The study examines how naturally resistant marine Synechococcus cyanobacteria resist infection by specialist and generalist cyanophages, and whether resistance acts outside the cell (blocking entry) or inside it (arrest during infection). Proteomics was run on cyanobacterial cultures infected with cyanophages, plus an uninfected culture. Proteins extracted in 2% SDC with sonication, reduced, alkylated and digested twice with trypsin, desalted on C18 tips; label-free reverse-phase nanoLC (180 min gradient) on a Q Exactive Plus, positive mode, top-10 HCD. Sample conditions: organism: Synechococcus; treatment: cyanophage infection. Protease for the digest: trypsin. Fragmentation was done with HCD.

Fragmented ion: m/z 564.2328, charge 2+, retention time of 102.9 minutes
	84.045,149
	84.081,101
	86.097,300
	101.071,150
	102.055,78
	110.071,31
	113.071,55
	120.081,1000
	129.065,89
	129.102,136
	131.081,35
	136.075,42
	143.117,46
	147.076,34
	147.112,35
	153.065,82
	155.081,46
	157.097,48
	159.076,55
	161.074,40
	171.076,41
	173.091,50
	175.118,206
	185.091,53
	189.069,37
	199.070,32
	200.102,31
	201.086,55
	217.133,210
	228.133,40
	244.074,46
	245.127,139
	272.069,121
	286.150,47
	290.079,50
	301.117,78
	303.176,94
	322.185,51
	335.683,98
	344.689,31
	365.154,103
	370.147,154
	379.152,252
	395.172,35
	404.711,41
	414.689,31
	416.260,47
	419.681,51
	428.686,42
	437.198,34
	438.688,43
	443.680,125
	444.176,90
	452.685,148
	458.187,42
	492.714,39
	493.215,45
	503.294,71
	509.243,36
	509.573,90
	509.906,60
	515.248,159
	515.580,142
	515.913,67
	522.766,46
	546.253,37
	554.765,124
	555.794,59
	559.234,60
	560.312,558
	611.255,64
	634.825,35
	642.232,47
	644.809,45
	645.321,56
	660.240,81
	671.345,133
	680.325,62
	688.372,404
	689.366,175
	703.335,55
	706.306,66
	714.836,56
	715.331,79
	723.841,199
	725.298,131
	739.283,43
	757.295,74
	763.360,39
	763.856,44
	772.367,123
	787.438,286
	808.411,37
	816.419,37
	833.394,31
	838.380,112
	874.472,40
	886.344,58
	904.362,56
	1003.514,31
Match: EC[+57.0215]LNC[+57.0215]EFR
Match confidence: 98%
Annotation: 175.118: y1 | 322.185: y2 | 611.255: y4 | 725.298: y5 | 838.380: y6 | 290.079: b2 | 272.069: b2-H2O | 102.055: a1 | 84.045: Imm-E-H2O | 86.097: Imm-L/I | 120.081: Imm-F